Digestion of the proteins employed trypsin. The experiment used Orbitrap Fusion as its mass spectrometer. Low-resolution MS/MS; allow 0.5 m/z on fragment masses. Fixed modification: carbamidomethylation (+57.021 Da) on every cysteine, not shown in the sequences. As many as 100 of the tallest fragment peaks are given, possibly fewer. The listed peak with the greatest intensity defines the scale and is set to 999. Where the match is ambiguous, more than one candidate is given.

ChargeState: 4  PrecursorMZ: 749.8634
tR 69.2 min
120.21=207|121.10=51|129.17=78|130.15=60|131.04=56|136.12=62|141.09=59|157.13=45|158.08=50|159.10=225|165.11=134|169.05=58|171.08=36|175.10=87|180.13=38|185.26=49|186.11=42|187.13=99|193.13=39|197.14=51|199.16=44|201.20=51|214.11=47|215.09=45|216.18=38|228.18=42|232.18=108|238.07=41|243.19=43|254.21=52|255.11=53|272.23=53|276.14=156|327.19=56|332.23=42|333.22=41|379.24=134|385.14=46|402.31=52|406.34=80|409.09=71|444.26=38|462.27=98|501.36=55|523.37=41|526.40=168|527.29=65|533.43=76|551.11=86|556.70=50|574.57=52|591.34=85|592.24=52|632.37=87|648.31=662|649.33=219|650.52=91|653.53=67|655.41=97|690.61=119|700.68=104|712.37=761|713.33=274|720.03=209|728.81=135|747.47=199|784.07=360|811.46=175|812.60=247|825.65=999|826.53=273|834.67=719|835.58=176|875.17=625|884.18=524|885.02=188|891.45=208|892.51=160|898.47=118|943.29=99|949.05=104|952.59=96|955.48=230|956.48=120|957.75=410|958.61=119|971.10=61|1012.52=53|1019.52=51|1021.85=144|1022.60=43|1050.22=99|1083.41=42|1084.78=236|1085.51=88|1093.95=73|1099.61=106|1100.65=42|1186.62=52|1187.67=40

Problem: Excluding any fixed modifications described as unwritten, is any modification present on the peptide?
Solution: Yes. Modification list: oxidation on M25.

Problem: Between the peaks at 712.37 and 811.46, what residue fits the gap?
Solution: The step is 99.09; valine (V) has residue mass 99.07 and matches it.

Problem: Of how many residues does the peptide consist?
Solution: Number of residues: 28.

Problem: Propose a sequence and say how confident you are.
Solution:
1) GTIDGRPVGVFSHDQTVFQGSVGEM[Oxidation]FGR [99%]

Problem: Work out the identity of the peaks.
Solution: b(16)-18^2+ (825.65), y(6) (712.37), b(16)^2+ (834.67), b(17)-18^2+ (875.17), b(17)^2+ (884.18), b(18)^2+ (957.75), b(15)^2+ (784.07), y(6) isotope (713.33), b(21)-18^2+ (1084.78), y(9) (955.48), b(2) (159.10), b(14)^2+ (720.03), imm. F (120.21), y(7) (811.46), y(4) (526.40), b(19)^2+ (1021.85), y(3) (379.24), y(9) isotope (956.48), y(8) (898.47), y(2) (232.18), b(11) (1099.61), b(20)^3+ (700.68), b(20)^2+ (1050.22), y(5) (655.41), b(10) (952.59), y(1) (175.10), y(7)^2+ (406.34), y(4) isotope (527.29), b(2)-18 (141.09), b(3) (272.23), b(3)-18 (254.21), b(12) (1186.62), y(1)-18 (157.13), b(11) isotope (1100.65), b(12) isotope (1187.67), b(5) (444.26)